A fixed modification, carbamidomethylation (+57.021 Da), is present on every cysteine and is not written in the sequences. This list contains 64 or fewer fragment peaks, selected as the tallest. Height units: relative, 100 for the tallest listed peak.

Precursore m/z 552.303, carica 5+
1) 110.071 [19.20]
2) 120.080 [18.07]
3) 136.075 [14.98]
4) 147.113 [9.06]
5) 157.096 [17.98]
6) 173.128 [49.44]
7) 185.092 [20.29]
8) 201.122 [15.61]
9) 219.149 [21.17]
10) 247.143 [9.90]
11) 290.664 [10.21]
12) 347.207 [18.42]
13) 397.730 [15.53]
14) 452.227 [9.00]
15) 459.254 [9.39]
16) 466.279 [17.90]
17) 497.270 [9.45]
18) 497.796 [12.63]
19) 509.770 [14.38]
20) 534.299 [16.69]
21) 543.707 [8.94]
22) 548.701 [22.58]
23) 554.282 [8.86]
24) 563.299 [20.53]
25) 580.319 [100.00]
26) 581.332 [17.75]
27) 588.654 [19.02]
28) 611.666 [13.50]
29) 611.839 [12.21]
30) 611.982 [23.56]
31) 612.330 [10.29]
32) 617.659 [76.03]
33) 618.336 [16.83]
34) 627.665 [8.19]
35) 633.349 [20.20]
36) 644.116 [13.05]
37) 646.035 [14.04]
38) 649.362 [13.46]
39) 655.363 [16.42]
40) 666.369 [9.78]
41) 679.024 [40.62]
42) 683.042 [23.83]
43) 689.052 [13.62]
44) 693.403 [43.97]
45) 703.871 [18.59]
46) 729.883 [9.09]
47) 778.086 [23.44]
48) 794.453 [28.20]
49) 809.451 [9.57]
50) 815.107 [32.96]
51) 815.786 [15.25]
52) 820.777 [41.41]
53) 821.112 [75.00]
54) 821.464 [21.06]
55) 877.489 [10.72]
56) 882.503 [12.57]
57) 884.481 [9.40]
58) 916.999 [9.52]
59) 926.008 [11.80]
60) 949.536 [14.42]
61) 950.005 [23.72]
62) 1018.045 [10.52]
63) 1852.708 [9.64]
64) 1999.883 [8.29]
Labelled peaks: y1 +K 147.113 | y3 +YR 466.279 | y4 +N 580.319 | y4++ 290.664 | y5 +I 693.403 | y5++ 347.207 | y6 +T 794.453 | y6++ 397.730 | y8++ +SI 497.796 | y15+++ 633.349 | y16++ +H 1018.045 | y16+++ 679.024 | y19+++ +ALI 778.086 | y20+++ +Q 820.777 | b2 +PS 185.092 | b5 +IQA 497.270 | b14+++ 534.299 | b15+++ +Y 588.654 | b16+++ +S 617.659 | b17+++ +I 655.363 | y4-NH3 563.299 | b16-H2O++ 916.999 | a2 157.096 | parent-H2O^5 548.701 | int. SI-CO 173.128 | int. SI 201.122 | imm H 110.071 | imm Y 136.075 | y20+++ isotope 821.112
Possible identities: {"PSIQALIHGLNRHYYSITINYRK": "98%"}
PTMs: none
Formula: C126H197N37O33
Calculated monoisotopic mass: 2756.4875 Da
Cleavages seen: 14 of 22
From protein: 26S proteasome non-ATPase regulatory subunit 14 (PSMD14, O00487)
Protein positions: 187-209

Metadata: Species of origin: Homo sapiens. Digested with trypsin. Spectra were acquired by HCD fragmentation.